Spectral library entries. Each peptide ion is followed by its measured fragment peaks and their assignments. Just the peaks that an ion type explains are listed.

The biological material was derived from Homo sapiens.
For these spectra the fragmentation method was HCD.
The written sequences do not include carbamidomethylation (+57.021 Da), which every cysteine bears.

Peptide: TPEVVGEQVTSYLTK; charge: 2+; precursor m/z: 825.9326
mz[101.072] = 31 [imm Q], mz[102.056] = 32 [imm E], mz[129.102] = 64 [y1-H2O], mz[130.087] = 26 [y1-NH3], mz[136.076] = 66 [imm Y], mz[147.113] = 52 [y1], mz[171.113] = 38 [a2], mz[183.114] = 10 [internal VT-H2O],
mz[199.108] = 63 [b2], mz[201.124] = 20 [internal VT], mz[215.140] = 10 [internal LT], mz[227.103] = 48 [internal PE], mz[228.134] = 9 [internal QV], mz[229.119] = 12 [internal EV], mz[248.160] = 32 [y2], mz[310.139] = 23 [b3-H2O],
mz[326.174] = 39 [internal PEV], mz[328.151] = 99 [b3], mz[361.247] = 8 [y3], mz[399.224] = 37 [a4], mz[427.218] = 77 [b4], mz[498.290] = 10 [a5], mz[526.288] = 23 [b5], mz[611.338] = 23 [y5],
mz[712.388] = 25 [y6], mz[1068.558] = 12 [y9], mz[1125.582] = 100 [y10], mz[1224.647] = 74 [y11], mz[1323.709] = 22 [y12], mz[1452.743] = 9 [y13]
Assignment confidence: confident

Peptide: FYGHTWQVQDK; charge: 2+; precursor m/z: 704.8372
mz[110.072] = 29 [imm H], mz[120.082] = 40 [imm F], mz[129.103] = 27 [y1-H2O], mz[130.087] = 17 [y1-NH3], mz[136.076] = 41 [imm Y], mz[147.113] = 33 [y1], mz[167.093] = 21 [internal GH-CO], mz[195.088] = 29 [internal GH],
mz[239.115] = 8 [internal HT], mz[244.130] = 9 [y2-H2O], mz[262.141] = 56 [y2], mz[283.145] = 79 [a2], mz[296.136] = 15 [internal GHT], mz[311.139] = 18 [b2], mz[358.152] = 8 [internal YGH], mz[372.190] = 25 [y3-H2O],
mz[373.173] = 31 [y3-NH3], mz[390.200] = 37 [y3], mz[416.194] = 7 [internal TWQ], mz[477.226] = 34 [a4], mz[489.268] = 39 [y4], mz[505.220] = 27 [b4], mz[512.257] = 31 [y8-H2O++], mz[521.262] = 35 [y8++],
mz[540.766] = 41 [y9-H2O++], mz[549.772] = 64 [y9++], mz[588.258] = 12 [b5-H2O], mz[600.301] = 13 [y5-NH3], mz[606.268] = 26 [b5], mz[617.330] = 26 [y5], mz[622.302] = 16 [y10-H2O++], mz[631.305] = 34 [y10++],
mz[695.834] = 63 [precursor-H2O++], mz[696.333] = 64 [precursor-H2O++ iso1], mz[774.339] = 12 [b6-H2O], mz[792.345] = 15 [b6], mz[803.408] = 68 [y6], mz[902.399] = 13 [b7-H2O], mz[904.456] = 100 [y7], mz[920.408] = 28 [b7],
mz[1001.471] = 11 [b8-H2O], mz[1002.460] = 7 [b8-NH3], mz[1019.478] = 28 [b8], mz[1041.516] = 18 [y8], mz[1098.537] = 67 [y9], mz[1147.540] = 14 [b9], mz[1262.571] = 17 [b10]
Assignment confidence: confident

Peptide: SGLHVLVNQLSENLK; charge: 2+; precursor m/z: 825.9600
mz[110.071] = 30 [imm H], mz[129.102] = 9 [y1-H2O], mz[130.086] = 4 [y1-NH3], mz[147.113] = 11 [y1], mz[213.161] = 5 [internal VL], mz[217.082] = 4 [internal SE], mz[237.135] = 9 [internal HV], mz[350.221] = 7 [internal LHV],
mz[367.209] = 28 [a4], mz[374.241] = 7 [y3], mz[395.202] = 53 [b4], mz[466.280] = 14 [a5], mz[494.272] = 100 [b5], mz[590.316] = 12 [y5], mz[607.353] = 43 [b6], mz[703.396] = 10 [y6],
mz[706.424] = 40 [b7], mz[945.500] = 46 [y8], mz[1044.565] = 45 [y9], mz[1061.608] = 10 [b10], mz[1157.654] = 83 [y10], mz[1256.722] = 24 [y11]
Assignment confidence: confident

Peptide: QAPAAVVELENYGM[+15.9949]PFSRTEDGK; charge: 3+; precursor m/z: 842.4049
mz[101.071] = 16 [a1], mz[120.081] = 40 [imm F], mz[129.102] = 39 [y1-H2O], mz[130.086] = 17 [y1-NH3], mz[136.076] = 61 [imm Y], mz[141.102] = 26 [internal AP-CO], mz[147.113] = 35 [y1], mz[169.097] = 59 [internal AP],
mz[172.108] = 100 [a2], mz[182.092] = 80 [b2-H2O], mz[183.077] = 16 [b2-NH3], mz[200.103] = 62 [b2], mz[204.135] = 65 [y2], mz[229.118] = 18 [internal VE], mz[240.135] = 91 [internal APA], mz[280.129] = 39 [b3-NH3],
mz[339.203] = 57 [internal PAAV], mz[351.166] = 81 [b4-NH3], mz[422.204] = 73 [b5-NH3], mz[438.269] = 18 [internal PAAVV], mz[518.754] = 19 [y9++], mz[521.273] = 32 [b6-NH3], mz[567.314] = 19 [internal PAAVVE], mz[759.335] = 16 [y13++],
mz[759.832] = 17 [y13++ iso1], mz[776.043] = 33 [y21+++], mz[776.374] = 56 [y21+++ iso1], mz[792.378] = 20 [y7], mz[836.401] = 56 [precursor-H2O+++], mz[848.404] = 18 [y15-CH4SO++], mz[880.407] = 30 [y15++], mz[912.920] = 18 [y16-CH4SO++],
mz[913.426] = 28 [y16-CH4SO++ iso1], mz[936.420] = 15 [y16-NH3++], mz[944.927] = 45 [y16++], mz[994.456] = 88 [y17++], mz[1030.511] = 18 [b19-H2O++], mz[1036.505] = 65 [y9], mz[1043.998] = 30 [y18++], mz[1079.514] = 33 [y19++],
mz[1115.023] = 17 [y20++], mz[1131.559] = 70 [y21-CH4SO++], mz[1163.555] = 88 [y21++], mz[1183.551] = 14 [y10], mz[1240.551] = 17 [y11]
Assignment confidence: confident

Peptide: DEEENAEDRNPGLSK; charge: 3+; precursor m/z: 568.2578
mz[129.103] = 10 [y1-H2O], mz[130.087] = 5 [y1-NH3], mz[147.113] = 8 [y1], mz[216.135] = 6 [y2-H2O], mz[217.082] = 84 [a2], mz[227.066] = 2 [b2-H2O], mz[231.098] = 3 [internal EE-CO], mz[234.145] = 24 [y2],
mz[241.082] = 9 [internal EE-H2O], mz[245.077] = 49 [b2], mz[251.156] = 3 [y5++], mz[259.093] = 5 [internal EE], mz[347.229] = 4 [y3], mz[356.107] = 4 [b3-H2O], mz[374.120] = 7 [b3], mz[386.227] = 5 [y7++],
mz[404.251] = 3 [y4], mz[443.741] = 9 [y8++], mz[501.304] = 16 [y5], mz[508.263] = 11 [y9++], mz[543.782] = 19 [y10++], mz[592.291] = 5 [y11-NH3++], mz[600.804] = 40 [y11++], mz[656.320] = 16 [y12-H2O++],
mz[665.325] = 51 [y12++], mz[720.841] = 27 [y13-H2O++], mz[729.846] = 100 [y13++], mz[771.448] = 7 [y7], mz[785.363] = 4 [y14-H2O++], mz[794.375] = 3 [y14++], mz[886.477] = 5 [y8], mz[1015.520] = 4 [y9],
mz[1086.559] = 3 [y10], mz[1200.599] = 3 [y11]
Assignment confidence: confident

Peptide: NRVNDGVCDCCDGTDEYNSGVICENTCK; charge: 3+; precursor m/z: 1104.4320
mz[129.103] = 8 [y1-H2O], mz[133.044] = 10 [imm C(cam)], mz[147.113] = 7 [y1], mz[202.082] = 8 [internal NS], mz[307.144] = 9 [y2], mz[436.094] = 9 [internal CDC], mz[522.237] = 15 [y4], mz[599.290] = 31 [b5],
mz[651.274] = 11 [y5], mz[656.309] = 10 [b6], mz[755.374] = 75 [b7], mz[811.308] = 100 [y6], mz[915.409] = 12 [b8], mz[924.393] = 86 [y7], mz[1030.442] = 15 [b9], mz[1080.474] = 53 [y9],
mz[1167.507] = 14 [y10], mz[1281.547] = 32 [y11], mz[1444.612] = 12 [y12]
Assignment confidence: confident